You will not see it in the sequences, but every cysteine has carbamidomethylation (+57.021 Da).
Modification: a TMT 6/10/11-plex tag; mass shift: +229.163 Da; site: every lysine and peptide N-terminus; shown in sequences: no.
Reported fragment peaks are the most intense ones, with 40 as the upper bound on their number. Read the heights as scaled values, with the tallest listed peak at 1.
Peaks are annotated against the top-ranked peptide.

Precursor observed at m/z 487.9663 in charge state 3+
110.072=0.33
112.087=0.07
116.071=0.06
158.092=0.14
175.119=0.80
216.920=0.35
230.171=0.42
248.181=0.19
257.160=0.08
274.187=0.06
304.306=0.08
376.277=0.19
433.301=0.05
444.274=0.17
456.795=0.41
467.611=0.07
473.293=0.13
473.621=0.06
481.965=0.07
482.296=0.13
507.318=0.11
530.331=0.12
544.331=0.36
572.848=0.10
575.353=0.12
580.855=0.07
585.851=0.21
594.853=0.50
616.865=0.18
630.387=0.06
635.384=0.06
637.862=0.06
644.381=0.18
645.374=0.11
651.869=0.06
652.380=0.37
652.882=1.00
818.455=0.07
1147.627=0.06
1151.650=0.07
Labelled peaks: y1 +R (175.12); y2 +V (274.19); y5 +SLT (575.35); b4^2+ (444.27); b6^2+ +SL (544.33); b7^2+ +T (594.85); b8^2+ +V (644.38); y1-NH3 (158.09); y2-NH3 (257.16); b7-H2O^2+ (585.85); b8-H2O^2+ (635.38); precursor-H2O^3+ (481.97); precursor-NH3^3+ (482.30); R-NH3 immonium (112.09); whole tag (230.17)
Candidate peptides:
  GKNESLTVR (high)
PTMs: only the fixed ones; Chemical formula: C57[13C]8H114N16[15N]2O19; Theoretical neutral mass: 1460.8717 Da; Error: +3.7 ppm; Share of listed intensity explained: 44%; Cleavages seen: 4 of 8; Protein: Nuclear mitotic apparatus protein 1 (Numa1, F1LW91); Protein's organism: Rattus norvegicus; Observed mass: 1460.877 Da; Residues whose order the peaks leave open: G1-E4, S5-L6

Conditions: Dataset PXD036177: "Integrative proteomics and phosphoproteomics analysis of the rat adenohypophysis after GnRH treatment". Source species: Rattus norvegicus. The digestion used trypsin. Acquired on Q Exactive HF with HCD.